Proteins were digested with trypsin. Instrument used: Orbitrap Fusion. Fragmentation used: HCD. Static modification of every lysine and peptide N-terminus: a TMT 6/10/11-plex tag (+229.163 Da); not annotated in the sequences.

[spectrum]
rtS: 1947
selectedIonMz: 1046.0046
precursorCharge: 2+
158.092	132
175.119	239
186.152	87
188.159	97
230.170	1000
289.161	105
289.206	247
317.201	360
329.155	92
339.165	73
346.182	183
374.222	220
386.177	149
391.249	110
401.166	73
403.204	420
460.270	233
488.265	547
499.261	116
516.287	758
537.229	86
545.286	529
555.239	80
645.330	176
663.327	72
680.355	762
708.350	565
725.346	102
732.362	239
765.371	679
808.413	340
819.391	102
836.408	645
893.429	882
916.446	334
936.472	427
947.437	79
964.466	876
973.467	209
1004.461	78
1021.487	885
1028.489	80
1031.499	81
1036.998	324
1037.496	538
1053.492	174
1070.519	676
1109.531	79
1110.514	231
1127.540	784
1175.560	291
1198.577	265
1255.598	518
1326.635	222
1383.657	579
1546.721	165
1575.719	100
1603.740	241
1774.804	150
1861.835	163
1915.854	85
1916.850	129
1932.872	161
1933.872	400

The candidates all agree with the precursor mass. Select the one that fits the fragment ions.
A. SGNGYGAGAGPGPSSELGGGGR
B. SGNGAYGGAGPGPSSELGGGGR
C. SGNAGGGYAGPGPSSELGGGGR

It is A, SGNGYGAGAGPGPSSELGGGGR. Matching b and y ions: 31 for A, 27 for B and 23 for C.

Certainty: confident, 99%
Marked peaks:
158.092  y1-NH3
175.119  y1
230.170  cleaved tag
289.161  y3
289.206  a1
317.201  b1
329.155  y4-NH3
339.165  int(PGPS)
346.182  y4
374.222  b2
386.177  y5-NH3
401.166  int(PSSE)
403.204  y5
460.270  a3
488.265  b3
499.261  y6-NH3
516.287  y6
545.286  b4
555.239  int(PGPSSE)
645.330  y7
680.355  a5
708.350  b5
732.362  y8
765.371  b6
808.413  a7
819.391  y9
836.408  b7
893.429  b8
916.446  y10
936.472  a9
947.437  b9-NH3
964.466  b9
973.467  y11
1004.461  b10-NH3
1021.487  b10
1036.998  precursor-H2O^2+
1037.496  precursor-NH3^2+
1053.492  y12-NH3
1070.519  y12
1109.531  y13-H2O
1110.514  y13-NH3
1127.540  y13
1175.560  b12
1198.577  y14
1255.598  y15
1326.635  y16
1383.657  y17
1546.721  y18
1575.719  b16
1603.740  y19
1774.804  y21